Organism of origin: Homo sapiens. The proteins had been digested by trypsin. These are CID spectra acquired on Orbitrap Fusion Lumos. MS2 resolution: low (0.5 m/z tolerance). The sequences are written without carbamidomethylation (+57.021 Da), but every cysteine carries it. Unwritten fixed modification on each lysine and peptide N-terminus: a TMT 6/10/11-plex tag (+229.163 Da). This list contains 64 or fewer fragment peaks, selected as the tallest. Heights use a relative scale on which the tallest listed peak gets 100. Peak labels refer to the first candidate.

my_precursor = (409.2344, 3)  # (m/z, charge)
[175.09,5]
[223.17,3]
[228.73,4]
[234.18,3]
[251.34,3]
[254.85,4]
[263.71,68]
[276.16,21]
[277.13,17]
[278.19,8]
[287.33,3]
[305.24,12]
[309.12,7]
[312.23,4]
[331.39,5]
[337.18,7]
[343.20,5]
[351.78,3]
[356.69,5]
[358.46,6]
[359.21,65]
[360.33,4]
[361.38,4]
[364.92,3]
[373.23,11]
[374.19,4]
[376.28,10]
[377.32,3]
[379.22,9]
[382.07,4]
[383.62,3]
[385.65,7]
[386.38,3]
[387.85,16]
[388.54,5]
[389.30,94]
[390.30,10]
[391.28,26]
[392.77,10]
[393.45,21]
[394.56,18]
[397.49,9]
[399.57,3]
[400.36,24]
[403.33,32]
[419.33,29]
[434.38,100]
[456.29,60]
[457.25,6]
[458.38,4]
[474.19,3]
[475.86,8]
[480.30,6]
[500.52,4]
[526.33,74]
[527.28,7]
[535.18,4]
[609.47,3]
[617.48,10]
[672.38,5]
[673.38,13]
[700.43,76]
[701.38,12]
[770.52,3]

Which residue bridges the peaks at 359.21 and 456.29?
The interval measures 97.08 and matches proline (P), residue mass 97.05.

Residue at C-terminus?
Arginine, R.

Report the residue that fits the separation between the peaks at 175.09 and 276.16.
The gap amounts to 101.07; the matching residue is threonine (T) at residue mass 101.05.

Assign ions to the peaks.
y1 175.09, y4^2 263.71, y2 276.16, y5^2 337.18, b1 359.21, b1 13C 360.33, y3 389.30, y3 13C 390.30, parent-H2O^3 403.33, b5^2 419.33, y7^2 434.38, b2 456.29, b2 13C 457.25, b6^2 475.86, y4 or b7^2 526.33, y5 673.38, b4 700.43, b4 13C 701.38, y6 770.52

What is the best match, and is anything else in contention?
EPPFHLTR
Est. probability: 0.99